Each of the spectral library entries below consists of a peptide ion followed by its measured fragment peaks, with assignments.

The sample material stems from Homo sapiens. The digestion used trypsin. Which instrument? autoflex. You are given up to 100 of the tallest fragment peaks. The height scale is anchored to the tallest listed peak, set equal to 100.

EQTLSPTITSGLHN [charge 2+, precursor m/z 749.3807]
247.138 6
304.127 7
312.163 6
313.143 6
322.123 7
323.130 19
341.145 22 b3-H2O
359.151 16 b3
372.188 6
381.249 7
390.134 7
423.296 7
436.213 13
454.226 27 b4-H2O
458.229 6
470.244 27 y9++
472.235 11 b4
514.268 9
523.252 7
538.196 6
541.260 13 b5-H2O
542.263 16
547.219 6
550.279 7
559.271 12 b5
561.303 8 y11-H2O++
562.286 6
562.297 7
573.320 7
582.284 9
583.789 6
591.284 7
603.771 7
606.270 6
606.830 6
608.810 7
609.333 8
612.322 12 y12-NH3++
628.303 18 y6
629.302 23
629.794 6
630.281 6
635.306 11
642.339 8
649.265 7
649.331 6
650.309 9
656.317 6 b6
657.837 13
670.380 8
682.319 10
686.285 6
688.320 7
696.852 6
697.394 6
698.273 9
698.307 8
698.799 6
699.359 13
707.769 6
709.335 6
713.834 8
714.298 6
718.343 6
720.344 6
730.420 7
731.357 8
733.364 6
736.344 8
739.361 6 b7-H2O
740.859 11 prec-NH3++
741.390 7 y7
741.796 7
742.866 8
751.283 8
751.324 29
763.383 6
765.433 6
779.037 7
785.360 6
834.434 8
842.432 20 y8
857.471 46
877.457 7
939.491 100 y9
940.482 28
940.510 20
959.491 6
959.530 6
987.532 6
1003.462 6
1008.509 12 y10-H2O
1026.513 44 y10
1069.503 6
1100.555 7
1117.591 6
1139.596 14 y11
1240.641 16 y12
1241.673 6
1269.661 10
Confidence: very strong